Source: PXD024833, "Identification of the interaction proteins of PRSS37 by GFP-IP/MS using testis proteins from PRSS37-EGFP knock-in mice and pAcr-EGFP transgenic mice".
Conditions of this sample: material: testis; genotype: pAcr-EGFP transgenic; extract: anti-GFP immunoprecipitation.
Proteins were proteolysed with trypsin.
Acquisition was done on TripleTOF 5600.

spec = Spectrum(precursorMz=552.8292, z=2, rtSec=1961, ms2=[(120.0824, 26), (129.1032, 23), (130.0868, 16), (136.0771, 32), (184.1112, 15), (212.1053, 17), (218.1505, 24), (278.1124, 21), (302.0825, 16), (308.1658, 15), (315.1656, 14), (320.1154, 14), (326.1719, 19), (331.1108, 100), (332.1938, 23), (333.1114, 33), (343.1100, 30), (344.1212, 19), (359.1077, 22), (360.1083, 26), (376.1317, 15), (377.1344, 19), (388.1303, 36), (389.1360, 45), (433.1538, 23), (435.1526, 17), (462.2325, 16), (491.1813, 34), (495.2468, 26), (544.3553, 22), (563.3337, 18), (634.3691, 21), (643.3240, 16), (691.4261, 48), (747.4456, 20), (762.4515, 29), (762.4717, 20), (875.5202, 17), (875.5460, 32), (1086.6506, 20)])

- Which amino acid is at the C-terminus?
  It is lysine (K).

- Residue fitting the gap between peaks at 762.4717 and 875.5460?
  The difference is 113.0743, which corresponds to leucine or isoleucine (L/I), residue mass 113.0841.

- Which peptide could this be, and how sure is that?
  QTLAFQLRK (confident)

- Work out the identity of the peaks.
  120.0824 Imm-F
129.1032 y_1-H2O+
130.0868 y_1-NH3+
212.1053 b_2-H2O+
326.1719 b_3-NH3+
544.3553 y_4+
691.4261 y_5+
762.4717 y_6+
875.5460 y_7+

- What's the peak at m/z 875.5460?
  At m/z 875.5460 the ion is y_7+, which denotes the last 7 residues (LAFQLRK), charge 1+.